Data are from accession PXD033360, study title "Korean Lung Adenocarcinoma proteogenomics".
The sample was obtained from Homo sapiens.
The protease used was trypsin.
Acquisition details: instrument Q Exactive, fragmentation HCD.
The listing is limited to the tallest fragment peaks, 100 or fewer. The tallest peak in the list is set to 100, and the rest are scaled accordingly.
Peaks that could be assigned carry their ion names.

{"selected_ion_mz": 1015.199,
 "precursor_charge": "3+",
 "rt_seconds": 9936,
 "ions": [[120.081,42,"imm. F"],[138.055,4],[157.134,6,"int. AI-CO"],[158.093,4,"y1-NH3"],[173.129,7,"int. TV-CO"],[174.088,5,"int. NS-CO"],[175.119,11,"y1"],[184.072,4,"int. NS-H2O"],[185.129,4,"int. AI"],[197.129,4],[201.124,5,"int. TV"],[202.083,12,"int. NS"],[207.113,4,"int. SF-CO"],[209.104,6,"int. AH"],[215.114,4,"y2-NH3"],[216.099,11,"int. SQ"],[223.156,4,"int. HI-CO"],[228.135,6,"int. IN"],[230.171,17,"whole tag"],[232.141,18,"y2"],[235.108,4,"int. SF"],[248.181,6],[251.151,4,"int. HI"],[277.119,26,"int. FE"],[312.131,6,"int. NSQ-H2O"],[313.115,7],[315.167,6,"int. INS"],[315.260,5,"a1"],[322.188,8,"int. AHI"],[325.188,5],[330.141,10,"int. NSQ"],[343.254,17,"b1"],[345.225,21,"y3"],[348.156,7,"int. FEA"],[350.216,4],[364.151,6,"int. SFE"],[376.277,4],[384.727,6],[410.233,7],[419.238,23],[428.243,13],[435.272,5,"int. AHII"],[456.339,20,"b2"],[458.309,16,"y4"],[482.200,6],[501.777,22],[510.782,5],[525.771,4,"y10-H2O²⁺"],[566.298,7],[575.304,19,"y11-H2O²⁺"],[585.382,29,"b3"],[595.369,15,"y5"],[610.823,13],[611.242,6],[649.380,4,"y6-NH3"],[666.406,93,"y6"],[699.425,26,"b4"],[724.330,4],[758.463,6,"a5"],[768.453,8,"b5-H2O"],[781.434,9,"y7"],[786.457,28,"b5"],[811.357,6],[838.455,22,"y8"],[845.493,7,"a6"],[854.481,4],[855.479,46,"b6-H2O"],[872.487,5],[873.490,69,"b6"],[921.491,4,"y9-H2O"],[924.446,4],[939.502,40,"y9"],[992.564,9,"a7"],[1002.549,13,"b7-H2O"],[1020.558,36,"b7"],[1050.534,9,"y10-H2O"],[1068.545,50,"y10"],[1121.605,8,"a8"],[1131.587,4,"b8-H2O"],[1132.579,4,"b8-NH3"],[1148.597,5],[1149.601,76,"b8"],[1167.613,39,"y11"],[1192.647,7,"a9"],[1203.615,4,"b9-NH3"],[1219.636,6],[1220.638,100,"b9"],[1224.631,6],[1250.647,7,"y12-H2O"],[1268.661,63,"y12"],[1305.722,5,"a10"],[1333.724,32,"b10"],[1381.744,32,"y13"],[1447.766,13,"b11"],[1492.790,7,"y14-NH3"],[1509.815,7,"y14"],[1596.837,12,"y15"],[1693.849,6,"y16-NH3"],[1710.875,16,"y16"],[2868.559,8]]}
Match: (tmt)-LLENSSFEAINSQLTVETGDAHIIGR (very strong)
Elemental formula: C129[13C]4H216N35[15N]O45
Calculated mass: 3042.5825 Da
Share of listed intensity explained: 87%
Backbone bonds with an ion: 25 of 25
From protein: Repressor of RNA polymerase III transcription MAF1 homolog (MAF1, Q9H063)
Position in protein: 3-28
Taxon: Homo sapiens
Observed mass: 3042.575 Da
Order taken from the database: none